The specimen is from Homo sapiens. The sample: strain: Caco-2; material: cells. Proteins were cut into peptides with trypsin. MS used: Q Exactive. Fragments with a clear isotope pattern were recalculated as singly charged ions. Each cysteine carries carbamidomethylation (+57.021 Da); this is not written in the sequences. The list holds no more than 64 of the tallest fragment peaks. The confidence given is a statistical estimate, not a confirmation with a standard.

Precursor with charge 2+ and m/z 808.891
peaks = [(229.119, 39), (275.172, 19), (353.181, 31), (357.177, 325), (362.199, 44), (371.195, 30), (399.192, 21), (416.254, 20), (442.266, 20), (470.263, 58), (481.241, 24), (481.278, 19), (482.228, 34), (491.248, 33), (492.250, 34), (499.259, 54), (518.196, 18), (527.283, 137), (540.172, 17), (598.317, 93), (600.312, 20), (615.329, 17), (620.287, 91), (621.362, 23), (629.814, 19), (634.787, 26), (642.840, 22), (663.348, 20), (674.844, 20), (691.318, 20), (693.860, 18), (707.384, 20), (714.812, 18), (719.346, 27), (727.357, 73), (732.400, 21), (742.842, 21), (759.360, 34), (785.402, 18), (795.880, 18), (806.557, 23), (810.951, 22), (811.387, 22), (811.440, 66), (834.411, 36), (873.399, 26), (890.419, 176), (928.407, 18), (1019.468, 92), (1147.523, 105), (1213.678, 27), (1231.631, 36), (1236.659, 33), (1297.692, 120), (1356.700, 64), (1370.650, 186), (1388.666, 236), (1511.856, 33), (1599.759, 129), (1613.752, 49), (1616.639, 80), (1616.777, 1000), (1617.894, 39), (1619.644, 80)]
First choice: VEQLGAEGNVEESQK
How sure: very high
Bonds covered: 12 of 14
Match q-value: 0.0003
Taxon: Homo sapiens
Order taken from the database: G8-N9, Q14-K15
Interpreted peaks:
mz,ion
1616.777,p
357.177,b3
1388.666,y13
1370.650,y13-H2O
890.419,y8
527.283,b5
1147.523,y11
598.317,b6
1019.468,y9
620.287,y5
727.357,b7
470.263,b4
362.199,y3
229.119,b2
759.360,y14 2+
491.248,y4
353.181,int. EQL-H2O
371.195,int. EQL
719.346,y6
873.399,y8-NH3
442.266,a4
275.172,y2